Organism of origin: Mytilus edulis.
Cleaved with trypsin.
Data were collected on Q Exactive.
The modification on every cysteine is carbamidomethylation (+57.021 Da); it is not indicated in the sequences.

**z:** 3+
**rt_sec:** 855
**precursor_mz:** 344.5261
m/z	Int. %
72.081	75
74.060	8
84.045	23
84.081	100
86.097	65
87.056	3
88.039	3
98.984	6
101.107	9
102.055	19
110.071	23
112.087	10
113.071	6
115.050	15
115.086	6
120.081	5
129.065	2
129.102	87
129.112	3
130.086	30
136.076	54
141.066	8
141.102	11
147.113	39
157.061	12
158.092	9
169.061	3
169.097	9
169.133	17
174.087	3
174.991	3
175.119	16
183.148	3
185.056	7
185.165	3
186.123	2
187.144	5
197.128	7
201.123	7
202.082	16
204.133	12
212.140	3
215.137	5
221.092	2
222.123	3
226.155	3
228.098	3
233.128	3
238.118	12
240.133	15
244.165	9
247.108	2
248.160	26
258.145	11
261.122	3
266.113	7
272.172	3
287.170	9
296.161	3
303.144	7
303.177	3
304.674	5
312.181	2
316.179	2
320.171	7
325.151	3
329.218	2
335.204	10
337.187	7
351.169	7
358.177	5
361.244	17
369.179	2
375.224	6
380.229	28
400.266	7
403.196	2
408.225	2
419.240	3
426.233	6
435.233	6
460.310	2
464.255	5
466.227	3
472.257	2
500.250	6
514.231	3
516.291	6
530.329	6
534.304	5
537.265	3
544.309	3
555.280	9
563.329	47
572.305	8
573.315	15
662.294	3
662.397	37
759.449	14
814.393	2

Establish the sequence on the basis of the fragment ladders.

From precursor m/z 344.5261 and charge 3+, the neutral mass comes to 1030.556 Da.

y ladder (C-terminus first), start = water + proton (19.018):
y1 147.113: +128.095 = K
y2 244.165: +97.052 = P
y3 400.266: +156.101 = R
y4 563.329: +163.063 = Y
y5 662.397: +99.068 = V
y6 759.449: +97.052 = P
From the last y ion to the whole peptide (MH+): 272.11 = an unresolved gap

Result: (272.11 Da)PVYRPK, incomplete where a mass is shown.

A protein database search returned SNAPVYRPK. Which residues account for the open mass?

SNA accounts for the 272.11 gap (calc. 272.112).
Peptide mass: 1030.556 Da (calculated).

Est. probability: 0.99
Fragment ions: y1+ (147.113); y1++ (74.060); y2+ (244.165); y3+ (400.266); y4+ (563.329); y5+ (662.397); y6+ (759.449); y6++ (380.229); b2+ (202.082); y1-H2O+ (129.102); y1-NH3+ (130.086); y2-H2O+ (226.155); y8-NH3++ (464.255); b2-NH3+ (185.056); a2+ (174.087); internal-VYR (419.240); internal-PVYR (516.291); imm. V (72.081); imm. K-NH3 (84.081); imm. N (87.056); imm. K (101.107); imm. R-NH3 (112.087); imm. R (129.112); imm. Y (136.076)